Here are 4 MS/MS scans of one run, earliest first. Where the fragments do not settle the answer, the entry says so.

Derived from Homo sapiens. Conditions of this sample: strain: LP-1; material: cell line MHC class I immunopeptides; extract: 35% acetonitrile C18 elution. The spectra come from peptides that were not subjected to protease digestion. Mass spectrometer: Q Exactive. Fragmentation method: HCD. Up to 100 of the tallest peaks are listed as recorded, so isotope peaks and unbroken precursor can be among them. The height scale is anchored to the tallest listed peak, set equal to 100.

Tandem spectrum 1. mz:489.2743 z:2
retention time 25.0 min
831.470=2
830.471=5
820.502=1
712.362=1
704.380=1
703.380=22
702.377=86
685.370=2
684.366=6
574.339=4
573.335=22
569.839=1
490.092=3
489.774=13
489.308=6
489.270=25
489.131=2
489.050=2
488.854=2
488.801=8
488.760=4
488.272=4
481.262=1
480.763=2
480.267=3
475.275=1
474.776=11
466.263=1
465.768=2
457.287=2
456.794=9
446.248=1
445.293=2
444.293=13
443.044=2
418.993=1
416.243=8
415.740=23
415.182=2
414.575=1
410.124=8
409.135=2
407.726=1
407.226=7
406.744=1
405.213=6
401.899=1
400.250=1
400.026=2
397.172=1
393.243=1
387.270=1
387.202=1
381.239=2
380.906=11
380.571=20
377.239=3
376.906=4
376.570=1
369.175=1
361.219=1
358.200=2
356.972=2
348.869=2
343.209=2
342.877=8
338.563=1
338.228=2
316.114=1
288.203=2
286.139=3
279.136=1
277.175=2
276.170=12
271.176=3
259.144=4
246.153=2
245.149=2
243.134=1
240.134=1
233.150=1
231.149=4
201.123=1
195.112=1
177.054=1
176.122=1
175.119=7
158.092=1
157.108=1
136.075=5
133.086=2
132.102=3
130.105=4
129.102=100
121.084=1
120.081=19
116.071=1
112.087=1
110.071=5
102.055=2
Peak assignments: 175.119 (y1) | 288.203 (y2) | 387.270 (y3) | 444.293 (y4) | 573.335 (y5) | 702.377 (y6) | 830.471 (y7) | 415.740 (y7^2+) | 276.170 (b2) | 405.213 (b3) | 157.108 (y1-H2O) | 158.092 (y1-NH3) | 271.176 (y2-NH3) | 684.366 (y6-H2O) | 407.226 (y7-NH3^2+) | 259.144 (b2-NH3) | 387.202 (b3-H2O) | 480.267 (p-H2O^2+) | 480.763 (p-NH3^2+) | 489.270 (p^2+) | 286.139 (EGV internal) | 316.114 (EEG internal) | 415.182 (EEGV internal) | 102.055 (imm E) | 112.087 (imm R-NH3) | 120.081 (imm F) | 121.084 (imm F isotope) | 176.122 (y1 isotope) | 277.175 (b2 isotope) | 407.726 (y7-NH3^2+ isotope) | 416.243 (y7^2+ isotope) | 445.293 (y4 isotope) | 481.262 (p-NH3^2+ isotope) | 489.774 (p^2+ isotope) | 574.339 (y5 isotope) | 685.370 (y6-H2O isotope) | 703.380 (y6 isotope) | 704.380 (y6 2nd isotope) | 831.470 (y7 isotope)
Putative peptide: FKEEGVLR, 0.95
Mods: none
Calculated monoisotopic mass: 976.5342 Da
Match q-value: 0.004

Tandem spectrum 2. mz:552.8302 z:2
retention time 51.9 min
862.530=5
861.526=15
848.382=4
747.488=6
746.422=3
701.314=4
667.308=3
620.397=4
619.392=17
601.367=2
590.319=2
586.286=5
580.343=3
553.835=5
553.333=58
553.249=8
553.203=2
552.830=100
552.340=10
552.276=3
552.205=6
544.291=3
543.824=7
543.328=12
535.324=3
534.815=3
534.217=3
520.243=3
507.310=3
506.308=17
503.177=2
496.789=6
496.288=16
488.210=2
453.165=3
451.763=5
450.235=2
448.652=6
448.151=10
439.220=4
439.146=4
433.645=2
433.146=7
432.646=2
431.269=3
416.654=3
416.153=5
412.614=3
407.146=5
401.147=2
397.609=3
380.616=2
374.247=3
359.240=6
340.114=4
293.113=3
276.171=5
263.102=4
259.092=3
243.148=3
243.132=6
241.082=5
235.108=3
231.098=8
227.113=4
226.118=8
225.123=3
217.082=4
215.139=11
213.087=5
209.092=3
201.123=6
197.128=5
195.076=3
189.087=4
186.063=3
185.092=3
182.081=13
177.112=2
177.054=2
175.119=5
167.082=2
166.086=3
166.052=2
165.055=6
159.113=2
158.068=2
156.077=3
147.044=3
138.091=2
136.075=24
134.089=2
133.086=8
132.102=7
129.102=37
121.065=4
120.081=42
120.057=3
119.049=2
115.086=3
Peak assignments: 132.102 (y1) | 359.240 (y3) | 601.367 (y5) | 861.526 (y7) | 746.422 (b6) | 451.763 (b7^2+) | 227.113 (b2-NH3) | 552.830 (p^2+) | 120.081 (imm F) | 553.333 (p^2+ isotope) | 553.835 (p^2+ 2nd isotope) | 862.530 (y7 isotope)
Putative peptide: SRFLLERAL, 0.95
Mods: none
Calculated monoisotopic mass: 1103.6451 Da
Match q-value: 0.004

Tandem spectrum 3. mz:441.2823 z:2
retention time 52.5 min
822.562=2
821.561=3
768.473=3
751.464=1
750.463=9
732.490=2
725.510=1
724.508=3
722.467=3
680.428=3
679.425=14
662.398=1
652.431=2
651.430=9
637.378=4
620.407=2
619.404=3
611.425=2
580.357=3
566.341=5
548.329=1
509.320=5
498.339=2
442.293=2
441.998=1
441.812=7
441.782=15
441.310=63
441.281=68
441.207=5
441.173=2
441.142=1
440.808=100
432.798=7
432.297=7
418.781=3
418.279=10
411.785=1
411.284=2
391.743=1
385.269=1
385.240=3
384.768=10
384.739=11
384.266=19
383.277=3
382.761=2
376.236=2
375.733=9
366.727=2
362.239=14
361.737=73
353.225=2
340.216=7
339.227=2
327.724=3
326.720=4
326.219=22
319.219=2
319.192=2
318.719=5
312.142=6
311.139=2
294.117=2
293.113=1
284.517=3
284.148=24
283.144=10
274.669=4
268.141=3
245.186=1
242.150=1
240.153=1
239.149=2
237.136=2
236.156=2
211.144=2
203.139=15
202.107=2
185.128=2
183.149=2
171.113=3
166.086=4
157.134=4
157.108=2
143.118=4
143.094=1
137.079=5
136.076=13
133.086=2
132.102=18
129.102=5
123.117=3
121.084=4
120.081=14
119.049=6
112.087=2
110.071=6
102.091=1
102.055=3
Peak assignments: 132.102 (y1) | 203.139 (y2) | 268.141 (b2) | 509.320 (b4) | 566.341 (b5) | 679.425 (b6) | 340.216 (b6^2+) | 750.463 (b7) | 375.733 (b7^2+) | 185.128 (y2-H2O) | 548.329 (b5-H2O) | 274.669 (b5-H2O^2+) | 662.398 (b6-NH3) | 366.727 (b7-H2O^2+) | 353.225 (a3) | 651.430 (a6) | 722.467 (a7) | 441.281 (p^2+) | 242.150 (GLA internal) | 112.087 (imm R-NH3) | 376.236 (b7^2+ isotope) | 441.782 (p^2+ isotope) | 652.431 (a6 isotope) | 680.428 (b6 isotope) | 751.464 (b7 isotope)
Putative peptide: (-17.03)-QRLKGLAL, 0.90
Mods: cyclisation to pyroglutamate on the N-terminus
Calculated monoisotopic mass: 880.5494 Da
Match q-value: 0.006

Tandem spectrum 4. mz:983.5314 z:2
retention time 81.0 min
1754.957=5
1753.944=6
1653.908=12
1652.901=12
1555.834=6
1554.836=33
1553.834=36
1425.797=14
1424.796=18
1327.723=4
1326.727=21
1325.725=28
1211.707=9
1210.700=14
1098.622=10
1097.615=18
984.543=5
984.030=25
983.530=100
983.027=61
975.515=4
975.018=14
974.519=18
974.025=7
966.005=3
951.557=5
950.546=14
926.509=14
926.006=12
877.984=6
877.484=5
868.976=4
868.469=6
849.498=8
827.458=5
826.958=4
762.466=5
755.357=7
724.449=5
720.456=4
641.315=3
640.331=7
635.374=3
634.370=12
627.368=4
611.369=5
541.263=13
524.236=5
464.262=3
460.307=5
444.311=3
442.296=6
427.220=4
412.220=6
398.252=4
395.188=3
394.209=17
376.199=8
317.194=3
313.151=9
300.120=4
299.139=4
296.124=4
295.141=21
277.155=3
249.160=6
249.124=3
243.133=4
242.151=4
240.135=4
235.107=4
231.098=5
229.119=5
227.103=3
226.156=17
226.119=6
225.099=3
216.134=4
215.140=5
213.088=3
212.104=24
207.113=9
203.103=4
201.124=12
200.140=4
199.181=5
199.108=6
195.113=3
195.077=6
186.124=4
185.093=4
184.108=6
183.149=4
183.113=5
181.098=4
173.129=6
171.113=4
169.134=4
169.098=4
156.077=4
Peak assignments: nothing assigned
Putative peptide: unidentified